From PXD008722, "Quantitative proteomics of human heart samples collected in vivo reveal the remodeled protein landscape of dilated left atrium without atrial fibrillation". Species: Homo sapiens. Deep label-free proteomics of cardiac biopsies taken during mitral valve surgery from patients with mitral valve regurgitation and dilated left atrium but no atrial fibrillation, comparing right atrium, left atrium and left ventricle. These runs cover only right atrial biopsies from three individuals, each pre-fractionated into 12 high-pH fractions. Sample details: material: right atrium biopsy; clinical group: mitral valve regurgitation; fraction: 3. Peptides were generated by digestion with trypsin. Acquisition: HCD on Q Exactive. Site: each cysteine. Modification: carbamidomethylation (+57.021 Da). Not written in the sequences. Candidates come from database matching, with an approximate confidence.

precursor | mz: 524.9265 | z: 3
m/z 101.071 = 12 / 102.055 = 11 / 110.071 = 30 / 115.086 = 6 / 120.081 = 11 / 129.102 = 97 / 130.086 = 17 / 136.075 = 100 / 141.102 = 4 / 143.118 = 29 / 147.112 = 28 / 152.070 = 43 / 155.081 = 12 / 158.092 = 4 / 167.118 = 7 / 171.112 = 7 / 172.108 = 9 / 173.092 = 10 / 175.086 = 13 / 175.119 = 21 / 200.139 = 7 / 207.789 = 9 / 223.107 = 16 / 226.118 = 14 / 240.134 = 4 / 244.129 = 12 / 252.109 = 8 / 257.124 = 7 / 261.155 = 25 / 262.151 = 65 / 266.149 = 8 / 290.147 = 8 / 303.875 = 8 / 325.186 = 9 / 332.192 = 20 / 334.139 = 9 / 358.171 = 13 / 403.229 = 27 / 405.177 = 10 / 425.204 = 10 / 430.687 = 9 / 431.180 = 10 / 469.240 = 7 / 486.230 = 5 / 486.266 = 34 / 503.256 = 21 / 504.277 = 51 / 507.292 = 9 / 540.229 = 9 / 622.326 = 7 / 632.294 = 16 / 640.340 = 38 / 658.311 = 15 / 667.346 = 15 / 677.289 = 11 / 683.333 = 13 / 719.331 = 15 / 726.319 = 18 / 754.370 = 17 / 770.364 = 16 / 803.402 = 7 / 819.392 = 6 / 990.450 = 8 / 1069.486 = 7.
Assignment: unidentified